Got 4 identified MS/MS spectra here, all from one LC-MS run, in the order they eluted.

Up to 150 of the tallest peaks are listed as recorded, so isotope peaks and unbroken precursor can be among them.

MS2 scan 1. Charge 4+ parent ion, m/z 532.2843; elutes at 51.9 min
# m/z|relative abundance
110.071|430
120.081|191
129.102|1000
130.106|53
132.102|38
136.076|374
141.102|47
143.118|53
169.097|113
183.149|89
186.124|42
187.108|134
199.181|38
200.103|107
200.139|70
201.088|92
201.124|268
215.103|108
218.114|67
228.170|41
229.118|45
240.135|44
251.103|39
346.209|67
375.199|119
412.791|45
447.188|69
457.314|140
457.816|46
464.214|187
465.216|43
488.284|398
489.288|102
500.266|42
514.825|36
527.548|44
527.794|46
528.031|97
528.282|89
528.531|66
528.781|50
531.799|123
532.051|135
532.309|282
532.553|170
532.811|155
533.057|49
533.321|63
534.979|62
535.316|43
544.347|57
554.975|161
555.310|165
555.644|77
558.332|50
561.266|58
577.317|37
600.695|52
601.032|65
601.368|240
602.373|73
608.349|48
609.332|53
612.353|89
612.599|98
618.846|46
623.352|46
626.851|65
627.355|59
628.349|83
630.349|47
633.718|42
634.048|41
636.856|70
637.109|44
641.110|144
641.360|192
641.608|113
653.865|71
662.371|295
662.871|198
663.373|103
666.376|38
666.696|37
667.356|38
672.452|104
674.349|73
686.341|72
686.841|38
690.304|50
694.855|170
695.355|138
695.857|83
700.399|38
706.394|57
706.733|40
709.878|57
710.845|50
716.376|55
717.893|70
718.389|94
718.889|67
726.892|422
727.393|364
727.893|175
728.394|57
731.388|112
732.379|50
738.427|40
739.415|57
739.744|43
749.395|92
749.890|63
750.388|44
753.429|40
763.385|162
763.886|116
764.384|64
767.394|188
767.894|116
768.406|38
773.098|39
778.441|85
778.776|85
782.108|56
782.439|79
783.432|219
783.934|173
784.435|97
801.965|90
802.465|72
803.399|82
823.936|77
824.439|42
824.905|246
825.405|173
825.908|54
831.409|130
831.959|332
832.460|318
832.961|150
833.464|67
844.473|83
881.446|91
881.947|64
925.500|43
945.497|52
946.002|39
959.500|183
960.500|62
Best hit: KGDYPLEAVRMQHLIARE
Confidence in the match: firm
Mods: none
Intensity explained: 47%
Organism: Homo sapiens
Residues the ladder does not order: K1-G2, R10-Q12, A16-E18
Peak labels:
| m/z | ion |
|---|---|
| 110.071 | immonium H |
| 136.076 | immonium Y |
| 169.097 | b(2)-17 |
| 186.124 | b(2) |
| 201.088 | internal EA |
| 375.199 | y(3) |
| 447.188 | b(4)-17 |
| 464.214 | b(4) |
| 465.216 | b(4) isotope |
| 488.284 | y(4) |
| 489.288 | y(4) isotope |
| 528.031 | precursor-17(4+) |
| 528.282 | precursor-17(4+) isotope |
| 528.531 | precursor-17(4+) 2nd isotope |
| 528.781 | precursor-17(4+) 3rd isotope |
| 554.975 | y(14)(3+) |
| 555.310 | y(14)(3+) isotope |
| 555.644 | y(14)(3+) 2nd isotope |
| 561.266 | b(5) |
| 577.317 | y(9)(2+) |
| 601.368 | y(5) |
| 602.373 | y(5) isotope |
| 609.332 | y(15)(3+) |
| 626.851 | y(10)(2+) |
| 627.355 | y(10)(2+) isotope |
| 662.371 | y(11)(2+) |
| 662.871 | y(11)(2+) isotope |
| 663.373 | y(11)(2+) 2nd isotope |
| 674.349 | b(6) |
| 686.341 | b(12)-17(2+) |
| 686.841 | b(12)-17(2+) isotope |
| 694.855 | b(12)(2+) |
| 695.355 | b(12)(2+) isotope |
| 695.857 | b(12)(2+) 2nd isotope |
| 717.893 | y(12)-18(2+) |
| 718.389 | y(12)-18(2+) isotope |
| 718.889 | y(12)-18(2+) 2nd isotope |
| 726.892 | y(12)(2+) |
| 727.393 | y(12)(2+) isotope |
| 727.893 | y(12)(2+) 2nd isotope |
| 728.394 | y(12)(2+) 3rd isotope |
| 738.427 | y(6) |
| 763.385 | b(13)(2+) |
| 763.886 | b(13)(2+) isotope |
| 764.384 | b(13)(2+) 2nd isotope |
| 783.432 | y(13)(2+) |
| 783.934 | y(13)(2+) isotope |
| 784.435 | y(13)(2+) 2nd isotope |
| 803.399 | b(7) |
| 831.959 | y(14)(2+) |
| 832.460 | y(14)(2+) isotope |
| 832.961 | y(14)(2+) 2nd isotope |
| 833.464 | y(14)(2+) 3rd isotope |

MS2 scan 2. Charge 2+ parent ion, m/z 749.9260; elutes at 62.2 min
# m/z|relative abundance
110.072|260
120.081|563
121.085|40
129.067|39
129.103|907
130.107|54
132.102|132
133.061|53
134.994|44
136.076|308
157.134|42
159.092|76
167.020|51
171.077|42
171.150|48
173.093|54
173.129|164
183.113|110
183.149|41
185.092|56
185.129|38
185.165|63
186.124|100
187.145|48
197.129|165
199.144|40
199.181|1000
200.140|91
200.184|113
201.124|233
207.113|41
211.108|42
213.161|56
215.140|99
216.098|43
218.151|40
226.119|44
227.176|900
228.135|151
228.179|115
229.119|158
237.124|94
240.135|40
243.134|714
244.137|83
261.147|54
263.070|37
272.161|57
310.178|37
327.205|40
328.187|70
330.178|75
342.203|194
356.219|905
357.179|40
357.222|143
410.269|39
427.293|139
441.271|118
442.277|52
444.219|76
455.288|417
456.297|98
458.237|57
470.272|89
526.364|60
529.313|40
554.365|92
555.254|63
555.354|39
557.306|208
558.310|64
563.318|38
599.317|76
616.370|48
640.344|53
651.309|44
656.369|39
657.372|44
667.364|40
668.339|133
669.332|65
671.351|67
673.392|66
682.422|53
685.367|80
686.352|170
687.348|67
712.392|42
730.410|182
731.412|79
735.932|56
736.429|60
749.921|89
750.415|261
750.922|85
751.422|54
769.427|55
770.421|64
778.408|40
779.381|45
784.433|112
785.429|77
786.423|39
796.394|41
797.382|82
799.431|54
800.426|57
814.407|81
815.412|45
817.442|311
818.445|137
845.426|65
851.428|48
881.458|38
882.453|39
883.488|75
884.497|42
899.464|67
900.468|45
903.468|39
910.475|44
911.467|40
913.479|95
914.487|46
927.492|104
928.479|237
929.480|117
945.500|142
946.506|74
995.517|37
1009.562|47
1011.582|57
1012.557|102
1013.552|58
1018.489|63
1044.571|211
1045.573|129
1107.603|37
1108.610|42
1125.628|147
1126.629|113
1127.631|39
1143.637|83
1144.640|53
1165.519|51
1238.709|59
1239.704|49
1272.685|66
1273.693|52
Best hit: LLEVVQSGGKNIEL
Confidence in the match: firm
Mods: none
Intensity explained: 54%
Residues the ladder does not order: none
Peak labels:
| m/z | ion |
|---|---|
| 132.102 | y(1) |
| 171.150 | internal VV-28 |
| 186.124 | internal GK |
| 199.144 | internal VV |
| 199.181 | a(2) |
| 200.140 | internal VQ-28 |
| 200.184 | a(2) isotope |
| 201.124 | internal EV-28 |
| 211.108 | internal EV-18 |
| 216.098 | internal QS |
| 227.176 | b(2) |
| 228.135 | internal VQ |
| 228.179 | b(2) isotope |
| 229.119 | internal EV |
| 243.134 | y(2)-18 |
| 244.137 | y(2)-18 isotope |
| 261.147 | y(2) |
| 310.178 | internal EVV-18 |
| 327.205 | internal VVQ |
| 328.187 | internal EVV |
| 330.178 | internal SGGK |
| 342.203 | internal LEV |
| 356.219 | b(3) |
| 357.179 | internal NIE |
| 357.222 | b(3) isotope |
| 427.293 | a(4) |
| 441.271 | internal LEVV |
| 442.277 | internal LEVV isotope |
| 455.288 | b(4) |
| 563.318 | b(11)(2+) |
| 616.370 | y(5) |
| 656.369 | y(6)-17 |
| 673.392 | y(6) |
| 682.422 | b(6) |
| 712.392 | y(7)-18 |
| 730.410 | y(7) |
| 731.412 | y(7) isotope |
| 799.431 | y(8)-18 |
| 800.426 | y(8)-17 |
| 817.442 | y(8) |
| 818.445 | y(8) isotope |
| 883.488 | b(9) |
| 884.497 | b(9) isotope |
| 927.492 | y(9)-18 |
| 928.479 | y(9)-17 |
| 929.480 | y(9)-17 isotope |
| 945.500 | y(9) |
| 946.506 | y(9) isotope |
| 1011.582 | b(10) |
| 1044.571 | y(10) |
| 1045.573 | y(10) isotope |
| 1108.610 | b(11)-17 |
| 1125.628 | b(11) |
| 1126.629 | b(11) isotope |
| 1127.631 | b(11) 2nd isotope |
| 1143.637 | y(11) |
| 1144.640 | y(11) isotope |
| 1238.709 | b(12) |
| 1239.704 | b(12) isotope |
| 1272.685 | y(12) |
| 1273.693 | y(12) isotope |

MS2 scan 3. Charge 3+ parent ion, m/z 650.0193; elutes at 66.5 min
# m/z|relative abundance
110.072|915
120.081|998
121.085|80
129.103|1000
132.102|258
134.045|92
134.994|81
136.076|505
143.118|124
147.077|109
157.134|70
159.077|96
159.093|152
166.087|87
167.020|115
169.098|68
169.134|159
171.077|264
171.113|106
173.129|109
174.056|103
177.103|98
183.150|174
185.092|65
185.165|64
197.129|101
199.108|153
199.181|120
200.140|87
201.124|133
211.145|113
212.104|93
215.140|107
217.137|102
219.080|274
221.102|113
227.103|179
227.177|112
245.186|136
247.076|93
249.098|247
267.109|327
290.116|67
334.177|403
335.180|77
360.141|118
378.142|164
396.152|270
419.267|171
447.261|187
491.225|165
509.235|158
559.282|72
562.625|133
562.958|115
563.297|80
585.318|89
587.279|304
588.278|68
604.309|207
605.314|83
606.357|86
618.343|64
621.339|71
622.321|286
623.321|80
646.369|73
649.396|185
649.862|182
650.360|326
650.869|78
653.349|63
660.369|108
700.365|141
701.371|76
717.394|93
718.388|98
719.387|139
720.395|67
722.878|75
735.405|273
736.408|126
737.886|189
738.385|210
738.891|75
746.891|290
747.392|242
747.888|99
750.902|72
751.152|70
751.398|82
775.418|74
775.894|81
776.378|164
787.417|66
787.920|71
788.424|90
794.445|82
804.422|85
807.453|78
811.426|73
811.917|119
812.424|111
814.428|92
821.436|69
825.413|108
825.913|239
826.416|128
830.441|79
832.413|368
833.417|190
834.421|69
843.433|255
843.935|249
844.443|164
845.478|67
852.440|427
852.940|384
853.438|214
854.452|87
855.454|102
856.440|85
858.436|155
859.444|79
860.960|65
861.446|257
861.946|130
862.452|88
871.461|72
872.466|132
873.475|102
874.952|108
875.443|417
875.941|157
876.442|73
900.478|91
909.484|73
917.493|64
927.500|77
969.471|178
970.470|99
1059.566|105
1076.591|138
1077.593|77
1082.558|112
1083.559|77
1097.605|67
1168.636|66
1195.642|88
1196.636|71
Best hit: EHEILLHPRYFGPNLL
Confidence in the match: firm
Mods: none
Intensity explained: 40%
Organism: Homo sapiens
Residues the ladder does not order: E1-H2, P8-Y10, F11-G12, P13-N14
Peak labels:
| m/z | ion |
|---|---|
| 110.072 | immonium H |
| 120.081 | immonium F |
| 121.085 | immonium F isotope |
| 132.102 | y(1) |
| 136.076 | immonium Y |
| 212.104 | internal PN |
| 227.177 | y(2)-18 |
| 245.186 | y(2) |
| 249.098 | b(2)-18 |
| 267.109 | b(2) |
| 378.142 | b(3)-18 |
| 396.152 | b(3) |
| 491.225 | b(4)-18 |
| 509.235 | b(4) |
| 604.309 | b(5)-18 |
| 605.314 | b(5)-18 isotope |
| 622.321 | b(5) |
| 623.321 | b(5) isotope |
| 660.369 | y(6) |
| 717.394 | b(6)-18 |
| 735.405 | b(6) |
| 736.408 | b(6) isotope |
| 737.886 | b(12)-18(2+) |
| 738.385 | b(12)-18(2+) isotope |
| 738.891 | b(12)-18(2+) 2nd isotope |
| 746.891 | b(12)(2+) |
| 747.392 | b(12)(2+) isotope |
| 747.888 | b(12)(2+) 2nd isotope |
| 843.433 | b(14)-18(2+) |
| 843.935 | b(14)-18(2+) isotope |
| 844.443 | b(14)-18(2+) 2nd isotope |
| 852.440 | b(14)(2+) |
| 852.940 | b(14)(2+) isotope |
| 853.438 | b(14)(2+) 2nd isotope |
| 854.452 | b(7)-18 |
| 872.466 | b(7) |
| 873.475 | b(7) isotope |
| 1059.566 | y(9)-17 |
| 1076.591 | y(9) |
| 1077.593 | y(9) isotope |

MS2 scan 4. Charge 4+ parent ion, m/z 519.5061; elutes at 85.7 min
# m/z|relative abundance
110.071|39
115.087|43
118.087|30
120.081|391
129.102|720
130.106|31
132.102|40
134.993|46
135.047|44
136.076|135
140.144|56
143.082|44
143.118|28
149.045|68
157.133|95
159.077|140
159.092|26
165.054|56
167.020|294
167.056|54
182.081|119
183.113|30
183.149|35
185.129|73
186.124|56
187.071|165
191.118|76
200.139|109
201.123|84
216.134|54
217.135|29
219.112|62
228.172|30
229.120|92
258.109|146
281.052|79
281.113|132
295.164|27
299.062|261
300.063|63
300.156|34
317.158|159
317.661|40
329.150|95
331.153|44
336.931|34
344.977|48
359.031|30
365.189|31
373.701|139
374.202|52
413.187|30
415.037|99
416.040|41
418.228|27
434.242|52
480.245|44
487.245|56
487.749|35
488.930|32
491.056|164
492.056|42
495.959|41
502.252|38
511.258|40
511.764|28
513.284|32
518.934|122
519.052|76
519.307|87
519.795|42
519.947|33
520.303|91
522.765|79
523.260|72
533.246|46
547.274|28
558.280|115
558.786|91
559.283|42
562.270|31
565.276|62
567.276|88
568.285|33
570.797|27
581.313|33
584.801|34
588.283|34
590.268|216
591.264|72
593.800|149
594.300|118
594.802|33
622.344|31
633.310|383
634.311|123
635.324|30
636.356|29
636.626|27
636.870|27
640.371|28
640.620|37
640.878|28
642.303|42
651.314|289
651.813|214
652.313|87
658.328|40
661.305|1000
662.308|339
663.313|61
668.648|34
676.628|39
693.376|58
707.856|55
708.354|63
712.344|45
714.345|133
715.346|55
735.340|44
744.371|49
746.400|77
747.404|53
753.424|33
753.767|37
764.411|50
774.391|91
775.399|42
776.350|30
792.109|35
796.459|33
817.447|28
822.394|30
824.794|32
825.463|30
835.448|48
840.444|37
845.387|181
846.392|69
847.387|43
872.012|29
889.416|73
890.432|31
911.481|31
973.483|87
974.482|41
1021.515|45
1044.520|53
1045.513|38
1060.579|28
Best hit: GDRFGGALDAAAKMFSKAFD
Confidence in the match: firm
Mods: none
Intensity explained: 44%
Organism: Homo sapiens
Residues the ladder does not order: G1-G5, K17-A18, F19-D20
Peak labels:
| m/z | ion |
|---|---|
| 120.081 | immonium F |
| 258.109 | internal DAA |
| 281.113 | y(2) |
| 300.156 | internal ALD |
| 331.153 | b(7)(2+) |
| 434.242 | internal FSKA |
| 480.245 | y(4) |
| 487.245 | y(8)(2+) |
| 487.749 | y(8)(2+) isotope |
| 522.765 | y(9)(2+) |
| 533.246 | b(5) |
| 558.280 | y(10)(2+) |
| 558.786 | y(10)(2+) isotope |
| 559.283 | y(10)(2+) 2nd isotope |
| 562.270 | a(6) |
| 567.276 | y(5) |
| 584.801 | y(11)-18(2+) |
| 590.268 | b(6) |
| 593.800 | y(11)(2+) |
| 594.300 | y(11)(2+) isotope |
| 594.802 | y(11)(2+) 2nd isotope |
| 633.310 | a(7) |
| 634.311 | a(7) isotope |
| 642.303 | y(12)-18(2+) |
| 651.314 | y(12)(2+) |
| 651.813 | y(12)(2+) isotope |
| 652.313 | y(12)(2+) 2nd isotope |
| 661.305 | b(7) |
| 662.308 | b(7) isotope |
| 663.313 | b(7) 2nd isotope |
| 707.856 | y(13)(2+) |
| 708.354 | y(13)(2+) isotope |
| 714.345 | y(6) |
| 715.346 | y(6) isotope |
| 774.391 | b(8) |
| 775.399 | b(8) isotope |
| 845.387 | y(7) |
| 846.392 | y(7) isotope |
| 889.416 | b(9) |
| 973.483 | y(8) |
| 974.482 | y(8) isotope |
| 1044.520 | y(9) |

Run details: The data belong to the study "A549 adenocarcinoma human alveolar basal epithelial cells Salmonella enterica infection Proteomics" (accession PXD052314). Species listed for the study: Escherichia coli and Homo sapiens. Sample details: strain: A549; material: cells. The peptides went into the measurement without being digested by a protease. Peptides were fragmented with HCD and the spectra were recorded on Orbitrap Exploris 480.